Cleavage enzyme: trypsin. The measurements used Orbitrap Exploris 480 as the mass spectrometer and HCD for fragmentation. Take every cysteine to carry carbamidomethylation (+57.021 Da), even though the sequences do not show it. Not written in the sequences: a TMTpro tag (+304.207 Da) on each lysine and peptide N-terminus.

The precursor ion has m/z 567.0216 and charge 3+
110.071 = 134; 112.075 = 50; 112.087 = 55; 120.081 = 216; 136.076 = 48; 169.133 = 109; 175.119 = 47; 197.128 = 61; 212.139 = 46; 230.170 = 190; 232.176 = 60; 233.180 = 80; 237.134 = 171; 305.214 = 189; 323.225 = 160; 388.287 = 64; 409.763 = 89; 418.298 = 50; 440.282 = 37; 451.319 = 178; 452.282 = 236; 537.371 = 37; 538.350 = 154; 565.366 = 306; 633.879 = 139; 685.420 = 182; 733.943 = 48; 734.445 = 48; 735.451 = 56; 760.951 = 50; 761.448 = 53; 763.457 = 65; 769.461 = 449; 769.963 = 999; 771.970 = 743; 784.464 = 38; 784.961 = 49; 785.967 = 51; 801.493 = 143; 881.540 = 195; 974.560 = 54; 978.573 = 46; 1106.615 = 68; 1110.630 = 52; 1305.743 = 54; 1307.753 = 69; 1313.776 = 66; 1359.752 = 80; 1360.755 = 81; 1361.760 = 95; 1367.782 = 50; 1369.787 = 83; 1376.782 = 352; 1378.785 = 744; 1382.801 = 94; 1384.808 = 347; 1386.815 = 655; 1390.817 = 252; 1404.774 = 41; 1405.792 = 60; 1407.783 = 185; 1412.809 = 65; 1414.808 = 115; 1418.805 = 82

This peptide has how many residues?
Residue count: 9.

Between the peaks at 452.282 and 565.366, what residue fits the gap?
Subtraction gives 113.084, which matches the residue mass of leucine or isoleucine (L/I) (113.084).

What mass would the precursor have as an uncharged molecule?
1698.043 Da [(m/z − 1.00728) × 3].

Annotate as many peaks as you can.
[(451.32, "y1 +K"), (538.35, "y2 +S"), (685.42, "y3 +F"), (881.54, "y5 +PV"), (452.28, "b1 +F"), (565.37, "b2 +L"), (409.76, "b4 2+ +PR"), (801.49, "b4-NH3"), (537.37, "a2"), (112.09, "imm. R-NH3"), (120.08, "imm. F"), (305.21, "cleaved tag")]

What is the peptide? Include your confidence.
{"FLPRPVFSK": 0.99}